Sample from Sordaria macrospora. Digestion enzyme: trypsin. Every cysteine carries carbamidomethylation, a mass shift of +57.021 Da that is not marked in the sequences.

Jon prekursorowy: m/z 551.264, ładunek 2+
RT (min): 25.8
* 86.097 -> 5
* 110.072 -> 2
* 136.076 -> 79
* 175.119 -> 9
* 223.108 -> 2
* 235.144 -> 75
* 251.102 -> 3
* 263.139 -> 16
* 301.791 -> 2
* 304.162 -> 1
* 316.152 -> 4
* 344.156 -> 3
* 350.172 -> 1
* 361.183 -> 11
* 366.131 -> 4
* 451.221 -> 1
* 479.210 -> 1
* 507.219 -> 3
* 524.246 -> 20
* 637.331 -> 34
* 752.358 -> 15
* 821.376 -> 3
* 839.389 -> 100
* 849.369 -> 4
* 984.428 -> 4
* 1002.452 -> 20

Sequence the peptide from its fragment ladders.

The precursor has m/z 551.264 and charge 2+, which gives a neutral mass of 1100.513 Da.

Take water plus a proton (19.018) as the start and read the y series from the C-terminus:
y1 175.119: +156.101 = R
y2 304.162: +129.043 = E
y3 361.183: +57.021 = G
y4 524.246: +163.063 = Y
y5 637.331: +113.085 = L/I
y6 752.358: +115.027 = D
y7 839.389: +87.031 = S
y8 1002.452: +163.063 = Y
MH+ - last y ion: 99.07 = V

Here is the b series, read from the N-terminus and starting from a proton (1.007):
b2 263.139: +262.132 = perhaps V + Y (order unknown)
b3 350.172: +87.033 = S

So the match is VYSDLYGER, and its mass works out to 1100.514 Da. Caveat: nothing in these steps tells L from I.

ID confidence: firm, 99%
Ion assignments: 175.119 = y1, 304.162 = y2, 361.183 = y3, 524.246 = y4, 637.331 = y5, 752.358 = y6, 839.389 = y7, 1002.452 = y8, 263.139 = b2, 350.172 = b3, 344.156 = y3-NH3, 507.219 = y4-NH3, 821.376 = y7-H2O, 235.144 = a2, 223.108 = internal YS-CO, 251.102 = internal YS, 316.152 = internal SDL, 366.131 = internal YSD, 479.210 = internal YSDL, 86.097 = imm. L/I, 136.076 = imm. Y